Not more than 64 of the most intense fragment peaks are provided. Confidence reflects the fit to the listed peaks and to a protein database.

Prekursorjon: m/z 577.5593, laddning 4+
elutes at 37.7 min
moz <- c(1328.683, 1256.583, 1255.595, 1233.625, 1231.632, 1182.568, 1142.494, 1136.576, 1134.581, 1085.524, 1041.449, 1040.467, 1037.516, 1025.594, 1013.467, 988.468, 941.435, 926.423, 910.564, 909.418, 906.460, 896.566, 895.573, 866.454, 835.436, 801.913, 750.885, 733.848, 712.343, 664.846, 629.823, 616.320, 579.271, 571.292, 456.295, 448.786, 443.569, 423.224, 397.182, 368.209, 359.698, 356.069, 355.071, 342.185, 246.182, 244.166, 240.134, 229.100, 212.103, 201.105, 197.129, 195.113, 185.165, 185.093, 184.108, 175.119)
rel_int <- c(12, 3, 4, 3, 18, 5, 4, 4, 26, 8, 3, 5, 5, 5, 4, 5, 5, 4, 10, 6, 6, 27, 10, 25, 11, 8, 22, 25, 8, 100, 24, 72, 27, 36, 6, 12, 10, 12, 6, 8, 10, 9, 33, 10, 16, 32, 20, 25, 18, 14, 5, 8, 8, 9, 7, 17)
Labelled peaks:
m/z 664.846: y11 2+
m/z 616.320: y10 2+
m/z 1134.581: y9
m/z 866.454: b8
m/z 1231.632: y10
m/z 1328.683: y11
m/z 423.224: y3
m/z 835.436: y14 2+
m/z 342.185: internal PML
m/z 359.698: b7-NH3 2+
m/z 443.569: y11 3+
m/z 368.209: b7 2+
m/z 397.182: internal NPNA
m/z 1037.516: y8
Shortlist: {"LKNPNAPMLPPPKNKEDFEK": "fairly high"}
PTMs: none | Molecular formula: C104H167N27O30S | Theoretical neutral mass: 2306.2093 Da | Intensity explained: 39% | Bond coverage: 8 of 19 | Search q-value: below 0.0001 | Source protein: U2 snRNP-associated SURP motif-containing protein (U2surp, Q6NV83) | Protein positions: 391-410 | Protein's organism: Mus musculus | Measured neutral mass: 2306.208 Da | Order taken from the database: L1-A6, K13-D17, F18-K20

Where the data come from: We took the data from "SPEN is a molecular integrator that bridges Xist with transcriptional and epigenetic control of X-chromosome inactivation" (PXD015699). The sample material stems from Mus musculus. Sample details: material: nuclear extract; extract: GFP-trap immunoprecipitate. Peptides were generated by digestion with trypsin. The mass spectrometer used was Q Exactive HF-X, with HCD as the fragmentation method.